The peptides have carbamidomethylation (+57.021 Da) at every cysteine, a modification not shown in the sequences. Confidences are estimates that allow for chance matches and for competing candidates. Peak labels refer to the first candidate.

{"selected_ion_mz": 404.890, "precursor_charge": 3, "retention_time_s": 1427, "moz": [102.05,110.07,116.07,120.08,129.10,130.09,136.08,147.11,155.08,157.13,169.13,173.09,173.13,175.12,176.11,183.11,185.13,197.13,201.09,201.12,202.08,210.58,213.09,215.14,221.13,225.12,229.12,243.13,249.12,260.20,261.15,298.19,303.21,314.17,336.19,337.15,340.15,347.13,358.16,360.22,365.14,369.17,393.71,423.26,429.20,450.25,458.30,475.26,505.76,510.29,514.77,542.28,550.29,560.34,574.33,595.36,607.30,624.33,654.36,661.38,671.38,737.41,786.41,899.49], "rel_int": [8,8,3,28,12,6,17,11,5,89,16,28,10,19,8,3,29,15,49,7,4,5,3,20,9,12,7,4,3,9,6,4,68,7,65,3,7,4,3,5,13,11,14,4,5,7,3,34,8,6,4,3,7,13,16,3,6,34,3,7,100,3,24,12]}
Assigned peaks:
157.13,a2
336.19,y6^2
185.13,b2
129.10,y1-H2O
147.11,y1
102.05,E immonium
505.76,y10-H2O^2
314.17,ALE internal
550.29,y11^2
130.09,y1-NH3
514.77,y10^2
Proposed peptides:
  IATQGALEQPGK 45%
  EIAPSRESPVK 15%
Precursor neutral mass: 1211.648 Da

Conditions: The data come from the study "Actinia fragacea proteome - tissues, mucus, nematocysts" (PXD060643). This sample is of Actinia fragacea origin. The sample: extract: SDT buffer protein extract, trypsin digest. Proteins were proteolysed with trypsin. Note that the data were acquired on Q Exactive HF with HCD fragmentation.